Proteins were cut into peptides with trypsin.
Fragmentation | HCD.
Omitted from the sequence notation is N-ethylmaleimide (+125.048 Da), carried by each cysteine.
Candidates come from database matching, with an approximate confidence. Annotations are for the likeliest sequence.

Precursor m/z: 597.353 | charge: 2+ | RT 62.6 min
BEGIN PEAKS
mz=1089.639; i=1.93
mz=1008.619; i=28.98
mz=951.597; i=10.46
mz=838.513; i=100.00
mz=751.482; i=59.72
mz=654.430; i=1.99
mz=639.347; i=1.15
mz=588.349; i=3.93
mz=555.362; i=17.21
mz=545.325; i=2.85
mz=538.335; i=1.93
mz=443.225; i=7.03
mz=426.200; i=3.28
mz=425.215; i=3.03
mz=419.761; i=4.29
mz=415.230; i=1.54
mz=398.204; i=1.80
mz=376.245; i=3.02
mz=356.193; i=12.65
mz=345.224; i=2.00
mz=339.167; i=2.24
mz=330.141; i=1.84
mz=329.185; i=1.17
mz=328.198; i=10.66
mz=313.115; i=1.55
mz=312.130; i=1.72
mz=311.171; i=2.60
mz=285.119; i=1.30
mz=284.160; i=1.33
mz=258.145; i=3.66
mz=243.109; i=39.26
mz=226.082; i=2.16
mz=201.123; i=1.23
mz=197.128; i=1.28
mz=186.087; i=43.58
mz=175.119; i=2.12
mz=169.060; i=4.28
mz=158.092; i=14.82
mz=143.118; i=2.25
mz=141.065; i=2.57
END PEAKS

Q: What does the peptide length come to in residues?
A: 12 amino acid residues.

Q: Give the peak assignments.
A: y1+ +R (175.119) | y3+ +GL (345.224) | y5+ +PI (555.362) | y6+ +V (654.430) | y7+ +P (751.482) | y7++ (376.245) | y8+ +S (838.513) | y8++ (419.761) | y9+ +I (951.597) | y10+ +G (1008.619) | b2+ +NA (186.087) | b3+ +G (243.109) | b4+ +I (356.193) | b5+ +S (443.225) | b7+ +PV (639.347) | y3-NH3+ (328.198) | y5-NH3+ (538.335) | b2-NH3+ (169.060) | b3-NH3+ (226.082) | b4-NH3+ (339.167) | b5-H2O+ (425.215) | b5-NH3+ (426.200) | a2+ (158.092) | a5+ (415.230) | precursor-H2O++ (588.349) | int PV (197.128) | int IS (201.123) | int GIS (258.145) | int SPV (284.160)

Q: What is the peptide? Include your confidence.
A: NAGISPVPIGLR
Probability: 0.99

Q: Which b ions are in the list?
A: b2, b3, b4, b5 and b7.

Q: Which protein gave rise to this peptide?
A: Vacuolar protein sorting-associated protein 1 (RHTO0S_07e05116g, A0A061AYZ0, Rhodotorula toruloides), residues 134 to 145; the same sequence is also encoded elsewhere (other genes: 2).